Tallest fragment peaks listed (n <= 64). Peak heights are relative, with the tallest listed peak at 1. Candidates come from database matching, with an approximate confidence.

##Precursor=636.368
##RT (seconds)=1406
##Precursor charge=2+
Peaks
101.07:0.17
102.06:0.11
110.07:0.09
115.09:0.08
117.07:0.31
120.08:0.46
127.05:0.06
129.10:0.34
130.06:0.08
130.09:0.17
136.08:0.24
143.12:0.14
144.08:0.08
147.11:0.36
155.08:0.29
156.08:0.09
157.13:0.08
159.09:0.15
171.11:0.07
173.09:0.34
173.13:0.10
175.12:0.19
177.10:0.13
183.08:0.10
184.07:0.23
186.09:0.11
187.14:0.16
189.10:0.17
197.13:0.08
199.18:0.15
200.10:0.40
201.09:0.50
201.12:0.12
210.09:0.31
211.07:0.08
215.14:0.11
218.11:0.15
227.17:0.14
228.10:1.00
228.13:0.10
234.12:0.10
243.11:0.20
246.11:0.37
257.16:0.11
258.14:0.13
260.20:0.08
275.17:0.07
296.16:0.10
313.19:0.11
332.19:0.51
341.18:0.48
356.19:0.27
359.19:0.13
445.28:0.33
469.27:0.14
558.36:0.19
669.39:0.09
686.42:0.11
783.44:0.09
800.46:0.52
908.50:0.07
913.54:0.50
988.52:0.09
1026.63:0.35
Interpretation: [+57.0215]-STLLNQLLGQK (prob. 70%)
Fragment annotation: 101.07: Imm-Q | 117.07: a1 | 129.10: y1-H2O | 130.09: y1-NH3 | 143.12: internal-LG-CO | 147.11: y1 | 171.11: internal-LG | 186.09: internal-GQ | 187.14: internal-TL-CO | 197.13: internal-TL-H2O | 199.18: internal-LL-CO | 215.14: internal-TL | 218.11: a2 | 227.17: internal-LL | 228.10: b2-H2O | 243.11: internal-NQ | 246.11: b2 | 257.16: y2-H2O | 258.14: y2-NH3 | 275.17: y2 | 332.19: y3 | 341.18: b3-H2O | 356.19: internal-LNQ | 359.19: b3 | 445.28: y4 | 469.27: internal-LLNQ | 558.36: y5 | 669.39: y6-NH3 | 686.42: y6 | 783.44: y7-NH3 | 800.46: y7 | 913.54: y8 | 1026.63: y9

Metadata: The enzyme used for digestion was trypsin. Fragmentation: HCD; instrument: Q Exactive HF.